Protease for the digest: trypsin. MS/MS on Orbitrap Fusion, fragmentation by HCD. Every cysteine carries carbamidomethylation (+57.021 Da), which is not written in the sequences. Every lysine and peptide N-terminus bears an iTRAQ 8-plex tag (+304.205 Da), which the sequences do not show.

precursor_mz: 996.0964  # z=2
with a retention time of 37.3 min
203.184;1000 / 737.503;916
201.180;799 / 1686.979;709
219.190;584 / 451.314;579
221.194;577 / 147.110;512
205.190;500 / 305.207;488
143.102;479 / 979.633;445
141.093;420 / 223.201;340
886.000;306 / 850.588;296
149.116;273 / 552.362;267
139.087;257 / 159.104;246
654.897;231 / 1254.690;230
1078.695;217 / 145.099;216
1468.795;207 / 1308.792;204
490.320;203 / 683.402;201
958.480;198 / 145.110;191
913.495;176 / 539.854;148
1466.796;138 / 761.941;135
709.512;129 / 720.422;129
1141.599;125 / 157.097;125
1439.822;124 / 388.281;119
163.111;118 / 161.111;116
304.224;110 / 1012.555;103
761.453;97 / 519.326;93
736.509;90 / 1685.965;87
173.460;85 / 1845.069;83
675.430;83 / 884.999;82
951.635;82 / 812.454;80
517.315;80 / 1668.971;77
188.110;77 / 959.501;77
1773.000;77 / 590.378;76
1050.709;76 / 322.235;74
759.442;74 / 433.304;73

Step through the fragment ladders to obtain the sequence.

Given a precursor m/z of 996.0964 and a charge of 2+, the neutral mass equals 1990.178 Da.

y fragments, read from the C-terminus, starting with one water and one proton (19.018):
y1 451.314: +432.296 = K(+304.21)
y2 552.362: +101.048 = T
y3 683.402: +131.040 = M
y4 812.454: +129.052 = E
y5 913.495: +101.041 = T
y6 1012.555: +99.060 = V
y7 1141.599: +129.044 = E
y8 1254.690: +113.091 = L/I
Remainder from the last y ion to MH+: 736.50 = K(+304.21) with the terminal +304.21

From the N-terminus, the b series, with one proton (1.007) as its origin:
b1 737.503: +736.496 = K(+304.21) with the terminal +304.21
b2 850.588: +113.085 = L/I
b3 979.633: +129.045 = E
b4 1078.695: +99.062 = V
b6 1308.792: +230.097 = maybe E + T, or M + V; order not shown
b7 1439.822: +131.030 = M
Last b ion to MH+ minus water: 533.35 = maybe K(+304.21) + T; order not shown

The assignment is KLEVTEMTK, and calculation gives its mass as 1990.190 Da. The steps do not tell L from I, so the letters chosen there are not shown by the ladders.

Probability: 0.99
Assigned peaks: 737.503 [b1], 451.314 [y1], 979.633 [b3], 850.588 [b2], 552.362 [y2], 654.897 [b6^2], 1254.690 [y8], 1078.695 [b4], 1308.792 [b6], 683.402 [y3], 913.495 [y5], 539.854 [b4^2], 761.941 [b8-18^2], 709.512 [a1], 720.422 [b7^2], 1141.599 [y7], 1439.822 [b7], 1012.555 [y6], 951.635 [a3], 812.454 [y4], 590.378 [b5^2], 1050.709 [a4], 433.304 [y1-18]